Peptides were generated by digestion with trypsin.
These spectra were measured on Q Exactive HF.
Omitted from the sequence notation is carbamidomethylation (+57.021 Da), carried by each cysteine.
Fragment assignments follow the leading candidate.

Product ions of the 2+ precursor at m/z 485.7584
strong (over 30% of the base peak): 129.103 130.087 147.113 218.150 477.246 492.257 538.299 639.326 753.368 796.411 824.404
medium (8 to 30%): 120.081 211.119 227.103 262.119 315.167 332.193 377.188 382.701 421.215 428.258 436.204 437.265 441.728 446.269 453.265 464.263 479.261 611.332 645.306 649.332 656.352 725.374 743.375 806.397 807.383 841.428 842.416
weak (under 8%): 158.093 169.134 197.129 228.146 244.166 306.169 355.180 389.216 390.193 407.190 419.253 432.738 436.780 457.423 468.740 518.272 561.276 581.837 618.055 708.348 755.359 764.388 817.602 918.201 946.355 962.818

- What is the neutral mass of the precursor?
  969.502 Da, which is the difference m/z − 1.00728 multiplied by 2.

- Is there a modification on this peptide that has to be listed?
  Nope.

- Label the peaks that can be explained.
  147.113 [y1+ +K], 218.150 [y2+ +A], 332.193 [y3+ +N], 479.261 [y4+ +F], 743.375 [y6+ +TY], 228.146 [b2+ +AR], 492.257 [b4+ +TY], 639.326 [b5+ +F], 753.368 [b6+ +N], 377.188 [b6++], 824.404 [b7+ +A], 129.103 [y1-H2O+], 130.087 [y1-NH3+], 315.167 [y3-NH3+], 441.728 [y7-NH3++], 211.119 [b2-NH3+], 806.397 [b7-H2O+], 807.383 [b7-NH3+], 464.263 [a4+], 611.332 [a5+], 725.374 [a6+], 796.411 [a7+], 477.246 [prec-NH3++], 262.119 [int(FN)], 120.081 [F immonium]

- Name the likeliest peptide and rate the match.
  ARTYFNAK
Match probability: 98%

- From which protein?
  LCP family protein (C6Y08_13680, A0A241RM44, Lactiplantibacillus pentosus), residues 53 to 60 (other genes whose proteins hold it: 1).

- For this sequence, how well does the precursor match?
  Calculated m/z: 485.7589; error: -1.0 ppm.

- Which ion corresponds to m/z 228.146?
  Peak at m/z 228.146, assigned b2+: the first 2 residues (AR), charge 1+.

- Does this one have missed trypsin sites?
  missed=1; after R2.